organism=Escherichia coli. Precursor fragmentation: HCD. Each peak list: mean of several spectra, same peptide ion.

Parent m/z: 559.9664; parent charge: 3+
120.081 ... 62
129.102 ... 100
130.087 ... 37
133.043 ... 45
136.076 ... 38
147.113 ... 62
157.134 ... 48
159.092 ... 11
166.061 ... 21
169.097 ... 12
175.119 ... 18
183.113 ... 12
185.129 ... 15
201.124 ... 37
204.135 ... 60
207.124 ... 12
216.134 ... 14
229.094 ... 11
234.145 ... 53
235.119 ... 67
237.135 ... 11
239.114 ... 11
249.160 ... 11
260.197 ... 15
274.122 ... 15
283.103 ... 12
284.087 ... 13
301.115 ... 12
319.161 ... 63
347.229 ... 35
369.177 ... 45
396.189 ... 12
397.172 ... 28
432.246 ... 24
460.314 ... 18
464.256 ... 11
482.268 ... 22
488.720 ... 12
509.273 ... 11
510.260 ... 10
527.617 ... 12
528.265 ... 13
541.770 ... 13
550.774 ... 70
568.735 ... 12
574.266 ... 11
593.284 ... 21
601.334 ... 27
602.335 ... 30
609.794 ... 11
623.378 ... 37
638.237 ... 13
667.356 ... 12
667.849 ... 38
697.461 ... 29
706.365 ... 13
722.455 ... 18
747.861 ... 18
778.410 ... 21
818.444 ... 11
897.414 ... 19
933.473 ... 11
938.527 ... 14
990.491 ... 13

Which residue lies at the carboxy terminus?
The residue is lysine (K).

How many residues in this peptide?
The peptide is 14 residues long.

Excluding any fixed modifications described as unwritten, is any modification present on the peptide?
The answer is no.

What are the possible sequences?
1. PHTKFESEVYILSK - 0.99

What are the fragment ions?
120.081 [imm. F] | 129.102 [y1-H2O] | 130.087 [y1-NH3] | 136.076 [imm. Y] | 147.113 [y1] | 207.124 [a2] | 216.134 [y2-H2O] | 234.145 [y2] | 235.119 [b2] | 347.229 [y3] | 460.314 [y4] | 527.617 [y13+++] | 528.265 [b9++] | 609.794 [b10++] | 623.378 [y5] | 938.527 [y8]